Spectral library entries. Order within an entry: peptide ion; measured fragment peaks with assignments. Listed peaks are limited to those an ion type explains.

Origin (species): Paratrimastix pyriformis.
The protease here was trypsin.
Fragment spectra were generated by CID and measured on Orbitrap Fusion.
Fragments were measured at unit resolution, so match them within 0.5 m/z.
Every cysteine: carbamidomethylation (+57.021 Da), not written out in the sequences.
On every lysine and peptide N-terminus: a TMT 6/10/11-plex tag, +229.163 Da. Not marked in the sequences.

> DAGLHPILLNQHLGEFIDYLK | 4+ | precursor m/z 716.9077
362.37 14 b(5)++
376.33 34 y(1)+
416.21 14 b(2)+
467.34 9 b(7)++
489.32 31 y(2)+
523.91 16 b(8)++
586.29 19 b(4)+
613.41 41 b(15)+++
652.36 29 y(3)+
662.41 77 b(16)+++
700.11 38 b(17)+++
701.86 62 b(11)++
723.34 10 b(5)+
738.48 100 b(18)+++
767.42 52 y(4)+
768.39 12 y(4)+ 13C
769.89 10 b(12)++
792.89 48 b(19)+++
880.60 19 y(5)+
966.51 10 y(14)++
993.21 10 b(16)++
1071.67 19 y(16)++
1107.07 10 b(18)++
Est. probability: 0.99

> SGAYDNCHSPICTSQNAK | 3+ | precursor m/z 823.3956
376.35 11 y(1)+
545.02 21 y(12)+++
561.29 13 y(3)+
567.73 34 b(8)++
602.36 23 b(9)-H2O++
611.38 100 b(9)++
624.46 21 y(9)++
667.89 12 y(10)++
707.52 24 b(11)-H2O++
716.82 20 b(11)++
723.46 34 b(5)+
759.59 19 y(5)-NH3+
776.39 32 y(5)+
796.41 30 b(12)++
873.48 25 y(13)++
877.42 21 y(6)+
945.54 18 b(15)-H2O++
997.75 41 b(7)+
1011.84 14 b(16)++
1019.57 12 y(7)-H2O+
1037.67 44 y(7)+
1047.05 18 b(17)++
1134.60 19 b(8)+
1221.60 21 b(9)+
1247.85 63 y(9)+
1248.90 18 y(9)+ 13C
1334.83 17 y(10)+
Est. probability: 0.99

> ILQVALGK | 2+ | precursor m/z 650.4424
315.33 49 a(1)+
343.30 47 b(1)+
376.36 56 y(1)+
433.36 53 y(2)+
456.38 57 b(2)+
546.44 72 y(3)+
584.34 84 b(3)+
617.32 100 y(4)+
641.89 57 prec-H2O++
716.43 74 y(5)+
844.60 57 y(6)+
867.55 39 b(6)+
957.72 77 y(7)+
Est. probability: 0.99